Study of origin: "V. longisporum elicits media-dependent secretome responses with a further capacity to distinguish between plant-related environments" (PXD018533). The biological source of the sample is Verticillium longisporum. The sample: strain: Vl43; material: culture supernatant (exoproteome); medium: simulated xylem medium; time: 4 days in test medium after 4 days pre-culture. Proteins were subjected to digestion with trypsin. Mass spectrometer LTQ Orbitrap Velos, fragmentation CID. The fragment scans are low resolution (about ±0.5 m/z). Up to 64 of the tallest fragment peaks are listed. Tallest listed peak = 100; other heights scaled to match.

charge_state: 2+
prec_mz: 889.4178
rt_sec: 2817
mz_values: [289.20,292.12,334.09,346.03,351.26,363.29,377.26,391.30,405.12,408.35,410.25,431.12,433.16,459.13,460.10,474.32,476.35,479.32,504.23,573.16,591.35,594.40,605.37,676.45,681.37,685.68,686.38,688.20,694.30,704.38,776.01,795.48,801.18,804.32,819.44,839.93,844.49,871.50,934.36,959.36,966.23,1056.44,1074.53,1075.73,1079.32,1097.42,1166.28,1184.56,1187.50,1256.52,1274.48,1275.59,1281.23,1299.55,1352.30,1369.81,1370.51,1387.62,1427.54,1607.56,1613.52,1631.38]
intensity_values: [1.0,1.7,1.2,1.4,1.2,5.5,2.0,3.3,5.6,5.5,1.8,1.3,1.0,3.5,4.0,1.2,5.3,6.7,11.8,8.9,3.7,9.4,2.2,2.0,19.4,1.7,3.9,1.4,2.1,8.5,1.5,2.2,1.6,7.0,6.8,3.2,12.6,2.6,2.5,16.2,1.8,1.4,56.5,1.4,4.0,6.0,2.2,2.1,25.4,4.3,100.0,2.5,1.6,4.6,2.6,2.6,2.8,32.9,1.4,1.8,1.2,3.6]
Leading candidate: VAGYISLDDYSDAGGFK
P(correct): 0.99
Theoretical neutral mass: 1776.8206 Da
Bonds covered: 13 of 16
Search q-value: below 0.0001
Interpreted peaks: 351.26 [y3 +GFK]; 408.35 [y4 +G]; 479.32 [y5 +A]; 681.37 [y7 +SD]; 844.49 [y8 +Y]; 959.36 [y9 +D]; 1074.53 [y10 +D]; 1187.50 [y11 +L]; 1274.48 [y12 +S]; 1387.62 [y13 +I]; 694.30 [y13^2]; 804.32 [y15^2 +GY]; 839.93 [y16^2 +A]; 504.23 [b5]; 591.35 [b6 +S]; 704.38 [b7 +L]; 819.44 [b8 +D]; 934.36 [b9 +D]; 1097.42 [b10 +Y]; 1184.56 [b11 +S]; 1299.55 [b12 +D]; 1256.52 [y12-H2O]; 1369.81 [y13-H2O]; 795.48 [y15-H2O^2]; 573.16 [b6-H2O]; 686.38 [b7-H2O]; 1079.32 [b10-H2O]; 363.29 [a4]; 476.35 [a5]; 676.45 [a7]; 594.40 [y6 or y11^2]; 1275.59 [y12 iso1]